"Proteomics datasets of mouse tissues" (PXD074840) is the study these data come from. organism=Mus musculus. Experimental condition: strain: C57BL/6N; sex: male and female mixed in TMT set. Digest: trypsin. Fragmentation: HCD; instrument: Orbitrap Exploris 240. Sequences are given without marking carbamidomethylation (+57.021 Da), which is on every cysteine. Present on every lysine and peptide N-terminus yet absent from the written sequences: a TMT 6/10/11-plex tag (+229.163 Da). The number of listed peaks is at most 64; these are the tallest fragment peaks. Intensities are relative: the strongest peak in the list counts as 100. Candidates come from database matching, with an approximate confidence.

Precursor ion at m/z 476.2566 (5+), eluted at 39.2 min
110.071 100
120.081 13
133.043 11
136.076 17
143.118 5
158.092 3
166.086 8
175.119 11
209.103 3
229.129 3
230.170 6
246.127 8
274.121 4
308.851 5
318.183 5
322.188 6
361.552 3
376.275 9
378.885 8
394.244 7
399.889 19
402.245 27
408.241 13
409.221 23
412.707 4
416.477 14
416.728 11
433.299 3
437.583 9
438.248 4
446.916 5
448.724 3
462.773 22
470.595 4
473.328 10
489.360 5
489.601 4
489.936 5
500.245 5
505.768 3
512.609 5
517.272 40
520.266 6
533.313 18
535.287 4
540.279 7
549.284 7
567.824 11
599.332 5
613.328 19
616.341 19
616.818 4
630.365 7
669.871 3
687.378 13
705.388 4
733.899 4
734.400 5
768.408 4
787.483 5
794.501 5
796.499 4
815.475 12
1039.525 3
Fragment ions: 175.119: y1, 402.245: y4, 517.272: y5, 616.341: y6, 687.378: y7, 1039.525: y11, 520.266: y11(2+), 815.475: b5, 408.241: b5(2+), 318.183: b6(3+), 533.313: b7(2+), 613.328: b8(2+), 409.221: b8(3+), 669.871: b9(2+), 446.916: b9(3+), 705.388: b10(2+), 470.595: b10(3+), 733.899: b11(2+), 489.601: b11(3+), 158.092: y1-17, 229.129: y2-17, 500.245: y5-17, 768.408: b12-18(2+), 787.483: a5, 209.103: int AH, 246.127: int LC-28, 274.121: int LC, 322.188: int AHL, 110.071: Imm-H, 133.043: Imm-C(cam), 230.170: cleaved tag, 489.936: b11(3+) iso1, 734.400: b11(2+) iso1
Sequence: RINMAHLCIAGSHAVN(deam)GVAR - confident
Modifications: deamidation on N16 | Calculated mass: 2376.2470 Da | Matched intensity: 62% | Cleavages seen: 12 of 19